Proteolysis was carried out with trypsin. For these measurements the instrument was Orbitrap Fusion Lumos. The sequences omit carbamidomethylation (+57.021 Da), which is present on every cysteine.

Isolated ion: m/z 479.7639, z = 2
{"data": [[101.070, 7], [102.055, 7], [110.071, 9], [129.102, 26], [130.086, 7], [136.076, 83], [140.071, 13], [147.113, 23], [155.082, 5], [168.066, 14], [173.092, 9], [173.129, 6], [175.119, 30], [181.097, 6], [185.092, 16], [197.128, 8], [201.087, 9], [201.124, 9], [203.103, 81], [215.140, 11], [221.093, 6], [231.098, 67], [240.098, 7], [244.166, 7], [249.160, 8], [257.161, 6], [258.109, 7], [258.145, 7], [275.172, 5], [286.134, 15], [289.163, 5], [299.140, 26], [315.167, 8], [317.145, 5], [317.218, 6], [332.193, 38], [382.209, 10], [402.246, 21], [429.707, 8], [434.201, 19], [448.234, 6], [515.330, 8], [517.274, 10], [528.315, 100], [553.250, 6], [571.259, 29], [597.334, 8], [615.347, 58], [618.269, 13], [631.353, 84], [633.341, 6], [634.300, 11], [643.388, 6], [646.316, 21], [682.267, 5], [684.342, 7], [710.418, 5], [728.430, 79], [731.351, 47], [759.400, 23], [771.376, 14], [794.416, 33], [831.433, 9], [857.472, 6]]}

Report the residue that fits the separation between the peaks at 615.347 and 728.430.
A difference of 113.083 is observed; it matches leucine or isoleucine (L/I), residue mass 113.084.

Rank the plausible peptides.
TELSPVGQK
Estimated probability: 99%

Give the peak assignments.
y1 = 147.113, y2 = 275.172, y3 = 332.193, y5 = 528.315, y6 = 615.347, y7 = 728.430, y8 = 857.472, b2 = 231.098, y1-H2O = 129.102, y1-NH3 = 130.086, y2-H2O = 257.161, y2-NH3 = 258.145, y3-NH3 = 315.167, y6-H2O = 597.334, y7-H2O = 710.418, a2 = 203.103, internal LS-CO = 173.129, internal SP = 185.092, internal PV = 197.128, internal LS = 201.124, internal PVGQ = 382.209, imm(Q) = 101.070, imm(E) = 102.055

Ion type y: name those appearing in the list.
y1, y2, y3, y5, y6, y7 and y8.

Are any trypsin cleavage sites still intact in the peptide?
No.